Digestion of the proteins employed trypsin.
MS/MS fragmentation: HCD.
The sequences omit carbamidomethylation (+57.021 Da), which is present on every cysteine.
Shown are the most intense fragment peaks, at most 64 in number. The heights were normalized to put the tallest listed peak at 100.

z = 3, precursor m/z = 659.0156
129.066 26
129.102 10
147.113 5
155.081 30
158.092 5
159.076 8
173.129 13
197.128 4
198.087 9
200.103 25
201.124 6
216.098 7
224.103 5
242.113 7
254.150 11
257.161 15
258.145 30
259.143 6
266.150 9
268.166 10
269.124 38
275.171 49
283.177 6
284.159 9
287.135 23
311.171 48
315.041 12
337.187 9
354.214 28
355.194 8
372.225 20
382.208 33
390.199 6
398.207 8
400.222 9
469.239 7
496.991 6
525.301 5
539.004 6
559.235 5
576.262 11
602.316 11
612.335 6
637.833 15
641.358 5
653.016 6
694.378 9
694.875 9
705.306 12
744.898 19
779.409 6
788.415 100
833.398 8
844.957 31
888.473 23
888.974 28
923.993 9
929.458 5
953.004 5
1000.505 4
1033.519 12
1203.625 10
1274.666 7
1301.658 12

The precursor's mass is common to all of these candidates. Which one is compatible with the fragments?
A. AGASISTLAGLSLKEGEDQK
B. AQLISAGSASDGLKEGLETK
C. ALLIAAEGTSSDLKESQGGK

A, sequence AGASISTLAGLSLKEGEDQK.

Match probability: 99%
Fragment assignments: b(2)+ = 129.066, y(1)-H2O+ = 129.102, y(1)+ = 147.113, internal AS = 159.076, internal SI-CO = 173.129, internal GAS-H2O = 198.087, b(3)+ = 200.103, internal SI = 201.124, internal GAS = 216.098, y(2)-H2O+ = 257.161, y(2)-NH3+ = 258.145, b(4)-H2O+ = 269.124, y(2)+ = 275.171, b(4)+ = 287.135, a(5)+ = 372.225, b(5)-H2O+ = 382.208, y(3)+ = 390.199, b(5)+ = 400.222, b(6)-H2O+ = 469.239, y(5)-NH3+ = 559.235, y(5)+ = 576.262, y(11)++ = 602.316, y(12)++ = 637.833, precursor-H2O+++ = 653.016, y(13)++ = 694.378, y(13)++ 13C = 694.875, y(6)+ = 705.306, y(14)++ = 744.898, y(15)-H2O++ = 779.409, y(15)++ = 788.415, y(7)+ = 833.398, y(16)++ = 844.957, y(17)++ = 888.473, y(17)++ 13C = 888.974, y(18)++ = 923.993, y(8)-NH3+ = 929.458, y(9)+ = 1033.519, y(11)+ = 1203.625, y(12)+ = 1274.666